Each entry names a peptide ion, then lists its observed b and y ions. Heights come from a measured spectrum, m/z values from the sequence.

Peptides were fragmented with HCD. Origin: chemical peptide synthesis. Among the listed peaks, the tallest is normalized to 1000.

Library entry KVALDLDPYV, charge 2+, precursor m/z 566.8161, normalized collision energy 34
118.09/227 [y1]
228.17/24 [b2]
264.16/3 [b5++]
281.15/193 [y2]
299.21/47 [b3]
320.71/7 [b6++]
378.20/308 [y3]
412.29/77 [b4]
426.74/115 [b8++]
493.23/27 [y4]
527.32/142 [b5]
640.40/210 [b6]
755.43/1000 [b7]
852.48/123 [b8]
1015.55/132 [b9]

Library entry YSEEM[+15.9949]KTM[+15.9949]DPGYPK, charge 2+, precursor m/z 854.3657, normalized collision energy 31
147.11/28 [y1]
244.17/712 [y2]
251.10/20 [b2]
407.23/22 [y3]
464.25/22 [y4]
509.19/49 [b4]
561.30/1000 [y5]
600.28/28 [y10++]
656.22/26 [b5]
676.33/26 [y6]
772.83/57 [y13++]
784.32/18 [b6]
823.37/27 [y7]
885.37/18 [b7]
924.41/103 [y8]
1052.51/51 [y9]
1147.43/327 [b9]
1464.57/96 [b12]

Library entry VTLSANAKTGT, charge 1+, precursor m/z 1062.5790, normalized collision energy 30
201.12/130 [b2]
401.24/124 [b4]
406.23/798 [y4]
477.27/433 [y5]
586.32/298 [b6]
591.31/261 [y6]
657.36/700 [b7]
662.35/202 [y7]
749.38/199 [y8]
785.45/230 [b8]
862.46/124 [y9]
886.50/1000 [b9]
943.52/357 [b10]

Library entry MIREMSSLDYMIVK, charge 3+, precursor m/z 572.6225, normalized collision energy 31
147.11/277 [y1]
201.12/141 [b3++]
245.13/104 [b2]
246.18/314 [y2]
265.64/46 [b4++]
327.19/35 [y5++]
331.16/29 [b5++]
359.27/164 [y3]
374.68/22 [b6++]
401.23/46 [b3]
418.19/15 [b7++]
441.24/38 [y7++]
490.31/204 [y4]
530.28/201 [b4]
532.25/48 [b9++]
653.37/446 [y5]
658.32/19 [y11++]
661.32/227 [b5]
736.37/147 [y12++]
748.35/251 [b6]
768.40/1000 [y6]
792.91/148 [y13++]
835.38/697 [b7]
881.48/202 [y7]
948.46/69 [b8]
968.51/139 [y8]
1055.54/78 [y9]
1063.49/115 [b9]
1226.55/53 [b10]
1357.59/22 [b11]

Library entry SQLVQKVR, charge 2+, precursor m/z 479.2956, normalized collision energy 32
175.12/214 [y1]
216.10/1000 [b2]
265.67/17 [y4++]
274.19/86 [y2]
315.21/47 [y5++]
329.18/287 [b3]
371.75/169 [y6++]
402.28/155 [y3]
428.25/36 [b4]
435.78/29 [y7++]
530.34/577 [y4]
556.31/6 [b5]
629.41/709 [y5]
684.40/6 [b6]
742.49/927 [y6]
783.47/26 [b7]
870.55/7 [y7]

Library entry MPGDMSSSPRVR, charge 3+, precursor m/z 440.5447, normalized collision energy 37
175.12/416 [y1]
229.10/16 [b2]
264.17/52 [y4++]
274.19/49 [y2]
307.69/33 [y5++]
351.21/56 [y6++]
394.72/169 [y7++]
401.15/26 [b4]
460.24/908 [y8++]
517.76/205 [y9++]
527.34/67 [y4]
546.27/1000 [y10++]
594.79/379 [y11++]
614.37/34 [y5]
701.41/74 [y6]
788.44/99 [y7]
919.48/27 [y8]
1091.53/35 [y10]

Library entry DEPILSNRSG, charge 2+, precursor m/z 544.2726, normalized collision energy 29
163.07/5 [y2]
245.08/114 [b2]
319.17/5 [y3]
342.13/70 [b3]
373.71/4 [y7++]
422.24/1000 [y8++]
433.22/36 [y4]
455.21/42 [b4]
463.24/2 [b8++]
486.76/2 [y9++]
520.25/235 [y5]
568.30/19 [b5]
633.33/417 [y6]
655.33/3 [b6]
746.42/90 [y7]
843.47/211 [y8]
925.47/3 [b8]

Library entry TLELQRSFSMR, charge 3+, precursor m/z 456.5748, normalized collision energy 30
175.12/41 [y1]
215.14/92 [b2]
344.18/10 [b3]
392.20/16 [y6++]
393.19/19 [y3]
456.23/52 [y7++]
512.77/193 [y8++]
540.26/10 [y4]
577.29/1000 [y9++]
627.29/29 [y5]
633.83/177 [y10++]

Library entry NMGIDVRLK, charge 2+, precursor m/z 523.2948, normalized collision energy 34
147.11/31 [y1]
246.09/318 [b2]
260.20/18 [y2]
303.11/173 [b3]
315.70/4 [y5++]
372.24/19 [y6++]
400.75/84 [y7++]
416.20/7 [b4]
416.30/53 [y3]
466.27/130 [y8++]
515.37/527 [y4]
531.22/7 [b5]
630.39/364 [y5]
743.48/135 [y6]
786.39/14 [b7]
800.50/1000 [y7]
931.54/42 [y8]

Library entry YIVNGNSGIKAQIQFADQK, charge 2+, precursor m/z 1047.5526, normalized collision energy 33
147.11/198 [y1]
275.17/845 [y2]
277.15/1000 [b2]
390.20/549 [y3]
461.24/206 [y4]
608.30/588 [y5]
736.36/502 [y6]
849.45/243 [y7]
859.94/487 [y16++]
909.48/521 [y17++]
1176.64/257 [y10]

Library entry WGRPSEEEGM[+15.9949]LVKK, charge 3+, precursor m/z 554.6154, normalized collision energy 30
147.11/883 [y1]
275.21/466 [y2]
346.21/211 [y6++]
374.28/150 [y3]
410.73/141 [y7++]
421.69/186 [b7++]
475.25/109 [y8++]
486.21/116 [b8++]
487.36/251 [y4]
497.26/166 [b4]
514.73/192 [b9++]
588.24/283 [b10++]
644.78/159 [b11++]
691.42/477 [y6]
713.34/297 [b6]
738.38/1000 [y13++]
820.46/350 [y7]
842.38/390 [b7]
949.50/128 [y8]
971.42/170 [b8]